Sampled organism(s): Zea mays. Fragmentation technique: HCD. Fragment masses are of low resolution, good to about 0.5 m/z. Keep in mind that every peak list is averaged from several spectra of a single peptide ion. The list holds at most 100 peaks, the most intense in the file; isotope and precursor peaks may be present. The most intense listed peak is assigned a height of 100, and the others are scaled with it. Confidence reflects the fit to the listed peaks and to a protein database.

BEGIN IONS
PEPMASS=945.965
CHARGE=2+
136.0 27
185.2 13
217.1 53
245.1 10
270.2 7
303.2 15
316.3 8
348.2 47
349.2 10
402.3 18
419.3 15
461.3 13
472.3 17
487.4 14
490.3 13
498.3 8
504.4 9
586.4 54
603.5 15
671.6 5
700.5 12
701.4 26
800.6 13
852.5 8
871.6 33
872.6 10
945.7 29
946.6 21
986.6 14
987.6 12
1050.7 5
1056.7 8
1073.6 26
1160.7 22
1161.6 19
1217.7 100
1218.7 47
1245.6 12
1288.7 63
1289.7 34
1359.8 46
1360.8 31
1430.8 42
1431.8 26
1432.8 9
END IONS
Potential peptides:
  SEMIAAAGSSDAVDALINR [firm, 99%]
Modifications: none; Formula: C77H131N23O30S; Theoretical neutral mass: 1889.9153 Da; Share of listed intensity explained: 75%; Backbone bonds with an ion: 14 of 18; Order not fixed by the main ion series: S1-E2, A15-L16, I17-R19
Annotated peaks: y12 at 1217.7, y13 at 1288.7, y5 at 586.4, b2 at 217.1, b3 at 348.2, y12 13C at 1218.7, y14 at 1359.8, y15 at 1430.8, y13 13C at 1289.7, y8 at 871.6, y14 13C at 1360.8, y15 13C at 1431.8, y10 at 1073.6, y6 at 701.4, y11 at 1160.7, y11 13C at 1161.6, y3 at 402.3, b6 at 603.5, y9 at 986.6, y7 at 800.6, b4 at 461.3, y8 13C at 872.6, a5 at 504.4, y4-NH3 at 498.3, y10-NH3 at 1056.7, y14-H2O(2+) at 671.6